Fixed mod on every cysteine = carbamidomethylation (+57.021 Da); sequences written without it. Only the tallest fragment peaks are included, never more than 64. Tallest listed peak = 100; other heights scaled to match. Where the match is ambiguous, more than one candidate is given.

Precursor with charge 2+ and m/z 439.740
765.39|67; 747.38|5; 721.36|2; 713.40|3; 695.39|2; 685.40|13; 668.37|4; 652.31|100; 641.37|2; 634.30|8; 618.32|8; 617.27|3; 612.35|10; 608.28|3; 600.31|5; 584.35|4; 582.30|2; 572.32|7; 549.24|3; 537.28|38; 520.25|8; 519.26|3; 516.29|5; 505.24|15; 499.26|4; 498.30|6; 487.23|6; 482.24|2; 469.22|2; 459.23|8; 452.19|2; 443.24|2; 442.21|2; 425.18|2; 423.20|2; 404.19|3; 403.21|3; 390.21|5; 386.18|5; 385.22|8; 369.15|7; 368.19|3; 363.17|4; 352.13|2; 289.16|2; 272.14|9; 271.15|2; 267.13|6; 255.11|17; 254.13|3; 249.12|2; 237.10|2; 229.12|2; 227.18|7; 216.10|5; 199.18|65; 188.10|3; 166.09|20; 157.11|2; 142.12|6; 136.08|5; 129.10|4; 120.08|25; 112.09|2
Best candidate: LLDRNTF (confidence 99%)
PTMs: none | Calculated mass: 877.4658 Da | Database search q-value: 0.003 | Order taken from the database: none
Identified fragments: 112.09 (immonium R-NH3), 120.08 (immonium F), 166.09 (y1), 188.10 (NT-CO internal), 199.18 (a2), 216.10 (NT internal), 227.18 (b2), 229.12 (LD internal), 249.12 (y2-H2O), 267.13 (y2), 271.15 (RN internal), 272.14 (DR internal), 363.17 (y3-H2O), 385.22 (LDR internal), 386.18 (DRN internal), 487.23 (DRNT internal), 498.30 (b4), 499.26 (LDRN internal), 519.26 (y4-H2O), 520.25 (y4-NH3), 537.28 (y4), 584.35 (a5), 612.35 (b5), 634.30 (y5-H2O), 652.31 (y5), 685.40 (a6), 695.39 (b6-H2O), 713.40 (b6), 747.38 (y6-H2O), 765.39 (y6)

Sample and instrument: Source species: Caenorhabditis elegans. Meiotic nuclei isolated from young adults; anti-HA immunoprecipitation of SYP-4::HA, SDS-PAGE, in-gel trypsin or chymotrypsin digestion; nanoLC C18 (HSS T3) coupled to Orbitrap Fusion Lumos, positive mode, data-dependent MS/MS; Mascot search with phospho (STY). The sample: strain: syp-4::ha(ie29); gfp::cosa-1(meIs8); genotype: HA-tagged SYP-4, GFP-tagged COSA-1; material: meiotic nuclei from germline; time: young adult (48 hours after L1); medium: peptone-enriched nematode growth medium with E. coli OP50; treatment: bait: anti-HA antibody (SYP-4::HA); extract: anti-HA immunoprecipitation, in-gel digestion. Cleavage enzyme: chymotrypsin.